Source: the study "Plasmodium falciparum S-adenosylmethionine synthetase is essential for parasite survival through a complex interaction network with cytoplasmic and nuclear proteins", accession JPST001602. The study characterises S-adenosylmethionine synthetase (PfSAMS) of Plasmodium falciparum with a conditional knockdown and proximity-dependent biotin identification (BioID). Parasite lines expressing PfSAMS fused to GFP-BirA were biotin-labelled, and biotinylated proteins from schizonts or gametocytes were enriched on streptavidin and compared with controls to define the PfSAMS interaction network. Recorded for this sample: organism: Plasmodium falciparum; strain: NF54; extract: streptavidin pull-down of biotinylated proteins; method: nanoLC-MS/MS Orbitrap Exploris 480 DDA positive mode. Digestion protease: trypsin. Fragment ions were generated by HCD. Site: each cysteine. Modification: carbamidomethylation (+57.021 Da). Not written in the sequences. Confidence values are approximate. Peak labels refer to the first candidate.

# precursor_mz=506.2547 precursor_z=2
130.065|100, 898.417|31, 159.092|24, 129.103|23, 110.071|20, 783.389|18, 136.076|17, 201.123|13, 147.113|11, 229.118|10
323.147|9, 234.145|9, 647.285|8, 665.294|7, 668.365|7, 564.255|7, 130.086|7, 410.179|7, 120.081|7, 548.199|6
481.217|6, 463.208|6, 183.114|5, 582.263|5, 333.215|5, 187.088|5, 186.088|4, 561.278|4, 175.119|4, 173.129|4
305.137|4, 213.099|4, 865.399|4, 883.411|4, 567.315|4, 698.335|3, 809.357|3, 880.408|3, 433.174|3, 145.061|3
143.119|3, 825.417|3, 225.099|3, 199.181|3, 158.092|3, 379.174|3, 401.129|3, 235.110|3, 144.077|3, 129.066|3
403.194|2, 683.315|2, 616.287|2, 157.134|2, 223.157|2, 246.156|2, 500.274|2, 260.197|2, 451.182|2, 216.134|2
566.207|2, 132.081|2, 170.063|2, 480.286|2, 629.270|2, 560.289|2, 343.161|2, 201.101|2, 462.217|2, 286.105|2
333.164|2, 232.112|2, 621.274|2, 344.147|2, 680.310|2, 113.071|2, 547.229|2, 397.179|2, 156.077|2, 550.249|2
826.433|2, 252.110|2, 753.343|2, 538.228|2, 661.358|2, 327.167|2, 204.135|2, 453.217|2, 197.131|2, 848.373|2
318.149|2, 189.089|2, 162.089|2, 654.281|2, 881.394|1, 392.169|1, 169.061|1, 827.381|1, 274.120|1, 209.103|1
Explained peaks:
- immonium F, 120.081
- y1-H2O+, 129.103
- y1-NH3+, 130.086
- y1+, 147.113
- a2+, 201.123
- y2-H2O+, 216.134
- b2+, 229.118
- y2+, 234.145
- y3+, 333.215
- b3+, 344.147
- internal-DTSF, 451.182
- y4+, 480.286
- y5+, 567.315
- y6+, 668.365
- y7+, 783.389
- b8+, 865.399
- y8-H2O+, 880.408
- y8-NH3+, 881.394
- y8+, 898.417
Likeliest peptide: IDDTSFVSK
Conf.: secure, 99%
Not ruled out: none close
Mods: none | Elemental formula: C44H70N10O17 | Calculated monoisotopic mass: 1010.4920 Da | Explained intensity: 29% | Cleavages seen: 8 of 8 | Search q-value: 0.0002 | Measured neutral mass: 1010.495 Da | Stretches of unproven order: none